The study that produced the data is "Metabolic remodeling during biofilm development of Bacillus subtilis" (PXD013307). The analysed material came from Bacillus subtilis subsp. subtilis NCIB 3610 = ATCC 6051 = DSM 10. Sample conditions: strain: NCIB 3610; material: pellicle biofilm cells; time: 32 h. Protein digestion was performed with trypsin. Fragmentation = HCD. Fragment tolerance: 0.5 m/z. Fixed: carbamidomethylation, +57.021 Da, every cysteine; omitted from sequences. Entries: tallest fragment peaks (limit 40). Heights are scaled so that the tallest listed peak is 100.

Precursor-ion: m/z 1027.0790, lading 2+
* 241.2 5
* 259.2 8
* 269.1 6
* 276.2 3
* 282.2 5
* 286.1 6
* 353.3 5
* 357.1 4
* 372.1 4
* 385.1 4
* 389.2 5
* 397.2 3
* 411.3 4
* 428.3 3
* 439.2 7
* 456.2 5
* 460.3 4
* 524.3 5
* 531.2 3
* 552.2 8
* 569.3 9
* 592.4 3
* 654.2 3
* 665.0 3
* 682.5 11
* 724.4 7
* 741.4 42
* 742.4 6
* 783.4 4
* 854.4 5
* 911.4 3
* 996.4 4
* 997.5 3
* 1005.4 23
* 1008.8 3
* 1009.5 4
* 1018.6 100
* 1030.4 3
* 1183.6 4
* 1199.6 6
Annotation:
y7 741.4
b6 682.5
b5 569.3
b5-NH3 552.2
y2-NH3 259.2
y7-NH3 724.4
b4-NH3 439.2
b2-NH3 269.1
y12 1199.6
y7 M+1 742.4
b2 286.1
b4 456.2
b8 854.4
y3 389.2
y4 460.3
b7 783.4
y3-NH3 372.1
b3 385.1
b12 1183.6
y5 531.2
y2 276.2
a4 428.3
ID: REVAIITAGSQGEPLAALTR [high]
Precursor error: +5.2 ppm; Explained intensity: 47%; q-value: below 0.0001; Protein match: Ribonuclease J2 (rnjB, O31760); Position in protein: 292-311; Species: Bacillus subtilis; Order not fixed by the main ion series: R1-E2, G9-G12, P14-L15, T19-R20